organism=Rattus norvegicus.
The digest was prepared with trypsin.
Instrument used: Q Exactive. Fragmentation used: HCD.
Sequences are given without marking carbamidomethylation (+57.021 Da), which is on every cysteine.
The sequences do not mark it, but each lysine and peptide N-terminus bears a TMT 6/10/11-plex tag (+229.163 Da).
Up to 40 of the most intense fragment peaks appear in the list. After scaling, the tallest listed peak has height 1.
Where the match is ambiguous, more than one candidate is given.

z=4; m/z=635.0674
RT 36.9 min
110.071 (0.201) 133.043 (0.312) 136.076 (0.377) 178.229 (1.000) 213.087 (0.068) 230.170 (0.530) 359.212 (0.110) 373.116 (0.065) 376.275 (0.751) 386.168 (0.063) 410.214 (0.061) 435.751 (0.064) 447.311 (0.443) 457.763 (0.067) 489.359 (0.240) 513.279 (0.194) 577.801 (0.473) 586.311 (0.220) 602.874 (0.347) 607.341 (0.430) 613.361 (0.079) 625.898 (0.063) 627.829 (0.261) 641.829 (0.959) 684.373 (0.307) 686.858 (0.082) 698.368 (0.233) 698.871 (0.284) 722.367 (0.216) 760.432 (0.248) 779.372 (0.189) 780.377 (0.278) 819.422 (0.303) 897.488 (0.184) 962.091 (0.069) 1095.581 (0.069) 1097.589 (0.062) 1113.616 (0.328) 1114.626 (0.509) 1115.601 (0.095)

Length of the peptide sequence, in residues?
Number of residues: 16.

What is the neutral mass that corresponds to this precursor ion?
2536.240 Da, which is the difference m/z − 1.00728 multiplied by 4.

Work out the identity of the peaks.
y1 (376.275), y2 (447.311), y3 (607.341), y4 (722.367), y5 (819.422), y5^2 (410.214), b3 (613.361), b4 (760.432), b5 (897.488), b6^2 (513.279), b7^2 (577.801), b8^2 (641.829), b9^2 (698.368), internal-PD (213.087), internal-CPD (373.116), internal-QEQ (386.168), H immonium (110.071), C(cam) immonium (133.043), Y immonium (136.076), tag ion (230.170), b9^2 M+1 (698.871)

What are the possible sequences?
HFVFHQEQIYCPDCAK (near certain)